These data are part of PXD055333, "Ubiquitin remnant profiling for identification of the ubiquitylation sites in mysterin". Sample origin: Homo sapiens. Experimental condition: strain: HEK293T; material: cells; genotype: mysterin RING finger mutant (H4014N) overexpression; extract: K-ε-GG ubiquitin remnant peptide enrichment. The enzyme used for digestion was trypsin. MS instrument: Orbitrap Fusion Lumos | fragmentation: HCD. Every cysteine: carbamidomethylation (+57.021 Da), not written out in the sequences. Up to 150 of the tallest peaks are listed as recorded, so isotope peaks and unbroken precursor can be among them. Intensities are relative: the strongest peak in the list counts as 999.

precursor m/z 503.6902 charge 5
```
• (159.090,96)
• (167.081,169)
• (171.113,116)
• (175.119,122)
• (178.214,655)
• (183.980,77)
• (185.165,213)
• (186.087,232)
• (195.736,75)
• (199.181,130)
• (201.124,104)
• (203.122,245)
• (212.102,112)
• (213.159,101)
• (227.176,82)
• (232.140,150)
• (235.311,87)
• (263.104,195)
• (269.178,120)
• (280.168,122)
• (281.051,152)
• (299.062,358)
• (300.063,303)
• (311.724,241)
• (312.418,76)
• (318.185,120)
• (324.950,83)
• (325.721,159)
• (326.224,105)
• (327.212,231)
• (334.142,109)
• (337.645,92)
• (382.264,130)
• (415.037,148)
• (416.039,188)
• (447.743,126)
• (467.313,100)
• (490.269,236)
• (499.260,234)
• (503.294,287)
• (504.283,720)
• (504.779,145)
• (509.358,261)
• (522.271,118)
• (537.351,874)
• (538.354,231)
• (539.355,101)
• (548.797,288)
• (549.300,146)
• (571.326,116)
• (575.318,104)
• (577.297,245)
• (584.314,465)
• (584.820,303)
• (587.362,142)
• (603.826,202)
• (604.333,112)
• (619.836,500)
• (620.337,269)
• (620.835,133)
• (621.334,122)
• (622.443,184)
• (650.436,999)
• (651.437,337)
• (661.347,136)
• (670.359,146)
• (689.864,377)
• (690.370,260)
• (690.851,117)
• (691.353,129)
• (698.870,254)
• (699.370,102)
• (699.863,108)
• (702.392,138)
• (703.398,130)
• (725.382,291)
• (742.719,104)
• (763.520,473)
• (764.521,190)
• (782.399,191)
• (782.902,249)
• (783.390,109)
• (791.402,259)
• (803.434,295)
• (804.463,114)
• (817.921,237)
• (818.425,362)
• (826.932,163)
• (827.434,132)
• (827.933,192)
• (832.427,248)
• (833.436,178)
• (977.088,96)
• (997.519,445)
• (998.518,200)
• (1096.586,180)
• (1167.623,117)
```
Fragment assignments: y1 at 175.119; y2 at 232.140; y4 at 587.362; y5 at 702.392; y6 at 803.434; y8 at 997.519; y8(2+) at 499.260; y9 at 1096.586; y9(2+) at 548.797; y10 at 1167.623; y10(2+) at 584.314; y11(2+) at 619.836; y12(2+) at 670.359; y13(2+) at 698.870; y15(2+) at 791.402; y16(2+) at 826.932; b3 at 327.212; b5 at 537.351; b5(2+) at 269.178; b6 at 650.436; b6(2+) at 325.721; b7 at 763.520; b7(2+) at 382.264; b9(2+) at 467.313; b18(3+) at 571.326; y10-H2O(2+) at 575.318; y12-H2O(2+) at 661.347; y13-H2O(2+) at 689.864; y14-H2O(2+) at 725.382; y15-H2O(2+) at 782.399; y15-NH3(2+) at 782.902; y16-H2O(2+) at 817.921; y16-NH3(2+) at 818.425; a5 at 509.358; a6 at 622.443; internal VA at 171.113; internal LV-CO at 185.165; internal AN at 186.087; internal LL-CO at 199.181; internal LV at 213.159; internal LL at 227.176; b6(2+) isotope at 326.224; b5 isotope at 538.354; b5 2nd isotope at 539.355; y9(2+) isotope at 549.300; y10(2+) isotope at 584.820; y11(2+) isotope at 620.337; y11(2+) 2nd isotope at 620.835; y11(2+) 3rd isotope at 621.334; b6 isotope at 651.437; y13-H2O(2+) isotope at 690.370; y13(2+) isotope at 699.370; b7 isotope at 764.521; y16(2+) isotope at 827.434; y16(2+) 2nd isotope at 827.933; y8 isotope at 998.518
Likeliest peptide: GRLPLLLVANAGTAAVGHTDK[GG]IGR - 0.99
Calculated monoisotopic mass: 2513.4190 Da
Precursor mass error: -1.8 ppm
Bonds covered: 17 of 23
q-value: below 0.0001
Residues whose order the peaks leave open: G1-L3, P4-L5, N10-A11, G17-H18, K21-I22